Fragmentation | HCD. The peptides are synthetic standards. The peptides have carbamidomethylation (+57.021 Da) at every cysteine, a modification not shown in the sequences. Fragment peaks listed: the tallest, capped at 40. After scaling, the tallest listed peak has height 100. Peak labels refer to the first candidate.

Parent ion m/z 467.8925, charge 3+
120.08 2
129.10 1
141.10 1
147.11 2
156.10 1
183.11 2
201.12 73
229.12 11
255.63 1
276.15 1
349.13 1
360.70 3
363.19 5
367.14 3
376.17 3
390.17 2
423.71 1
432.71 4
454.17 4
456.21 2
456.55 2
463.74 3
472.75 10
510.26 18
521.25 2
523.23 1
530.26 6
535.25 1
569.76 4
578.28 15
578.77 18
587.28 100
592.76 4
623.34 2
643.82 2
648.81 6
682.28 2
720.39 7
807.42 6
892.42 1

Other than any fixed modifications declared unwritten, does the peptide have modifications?
No.

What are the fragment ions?
y1 +K 147.11
y2 +E 276.15
y3 +S 363.19
y4 +F 510.26
y4++ 255.63
y5 +I 623.34
y6 +P 720.39
y6++ 360.70
y7 +S 807.42
y8++ +H 472.75
y9++ +D 530.26
y10++ +N 587.28
y11++ +I 643.82
b2 +DI 229.12
b6 682.28
b7++ +P 390.17
b8 +I 892.42
y1-H2O 129.10
y8-H2O++ 463.74
y9-H2O++ 521.25
y10-H2O++ 578.28
y10-NH3++ 578.77
a2 201.12
internal NDH 367.14
internal NDHS 454.17
Imm-F 120.08

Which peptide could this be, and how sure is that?
DINDHSPIFSEK
P(correct): 99%

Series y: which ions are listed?
y1, y2, y3, y4, y5, y6, y7, y8, y9, y10 and y11.

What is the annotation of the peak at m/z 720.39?
The peak at m/z 720.39 is assigned to y6, which represents the last 6 residues (PIFSEK), charge 1+.

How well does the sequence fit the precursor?
The theoretical m/z is 467.8930, which gives an error of -1.1 ppm.